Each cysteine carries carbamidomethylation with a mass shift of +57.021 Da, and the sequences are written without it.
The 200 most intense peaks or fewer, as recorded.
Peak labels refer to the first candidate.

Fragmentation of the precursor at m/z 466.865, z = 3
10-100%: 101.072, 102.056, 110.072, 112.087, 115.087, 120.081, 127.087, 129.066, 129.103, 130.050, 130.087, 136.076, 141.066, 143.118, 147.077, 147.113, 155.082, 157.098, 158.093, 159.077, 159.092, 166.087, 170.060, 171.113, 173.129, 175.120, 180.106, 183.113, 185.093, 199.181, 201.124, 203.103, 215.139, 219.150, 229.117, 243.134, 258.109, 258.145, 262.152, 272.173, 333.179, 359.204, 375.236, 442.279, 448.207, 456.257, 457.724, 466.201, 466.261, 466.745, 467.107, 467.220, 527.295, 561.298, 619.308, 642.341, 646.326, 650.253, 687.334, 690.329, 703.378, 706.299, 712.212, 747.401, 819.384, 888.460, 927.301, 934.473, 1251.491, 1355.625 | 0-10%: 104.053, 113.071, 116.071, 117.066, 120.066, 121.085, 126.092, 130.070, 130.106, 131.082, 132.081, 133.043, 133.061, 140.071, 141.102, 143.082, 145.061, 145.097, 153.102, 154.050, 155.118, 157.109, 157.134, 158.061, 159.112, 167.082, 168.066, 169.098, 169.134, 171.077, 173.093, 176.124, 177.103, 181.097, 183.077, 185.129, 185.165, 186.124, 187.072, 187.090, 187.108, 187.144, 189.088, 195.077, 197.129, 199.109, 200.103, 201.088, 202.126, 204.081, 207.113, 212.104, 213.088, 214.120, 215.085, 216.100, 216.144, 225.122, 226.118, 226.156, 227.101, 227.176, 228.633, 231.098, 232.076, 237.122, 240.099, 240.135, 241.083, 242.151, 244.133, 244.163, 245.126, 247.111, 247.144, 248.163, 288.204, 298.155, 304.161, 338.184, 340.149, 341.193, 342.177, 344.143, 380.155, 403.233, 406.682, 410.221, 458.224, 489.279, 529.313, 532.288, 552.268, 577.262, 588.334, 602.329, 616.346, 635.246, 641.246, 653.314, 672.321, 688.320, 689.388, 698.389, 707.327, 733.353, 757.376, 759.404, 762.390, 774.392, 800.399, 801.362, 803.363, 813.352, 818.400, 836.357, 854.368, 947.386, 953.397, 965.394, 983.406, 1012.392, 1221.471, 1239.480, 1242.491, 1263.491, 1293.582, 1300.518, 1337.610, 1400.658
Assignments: 175.120 y1 | 262.152 y2 | 359.204 y3 | 180.106 y3²⁺ | 529.313 y5 | 616.346 y6 | 854.368 y8 | 983.406 y9 | 1242.491 y12 | 650.253 y13²⁺ | 157.098 b2 | 214.120 b3 | 712.212 b7 | 927.301 b10 | 157.109 y1-H2O | 158.093 y1-NH3 | 245.126 y2-NH3 | 341.193 y3-H2O | 342.177 y3-NH3 | 836.357 y8-H2O | 965.394 y9-H2O | 129.103 a2 | 186.124 a3 | 216.100 internal ASG | 240.135 internal SGI-H2O | 258.145 internal SGI | 102.056 imm E | 112.087 imm R-NH3 | 176.124 y1 M+1
Candidates:
1. VGGSDEEASGIPSR with a calcium ion in place of two protons (+37.947 Da) (unlocalised) (90%)
Taxon: Homo sapiens

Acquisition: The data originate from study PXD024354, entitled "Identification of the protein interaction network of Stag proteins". The sample derives from Homo sapiens. Peptides were generated by digestion with trypsin. The experiment used Q Exactive as its mass spectrometer. These are deconvoluted peaks, so an ion of higher charge, the precursor included, can appear at its 1+ m/z.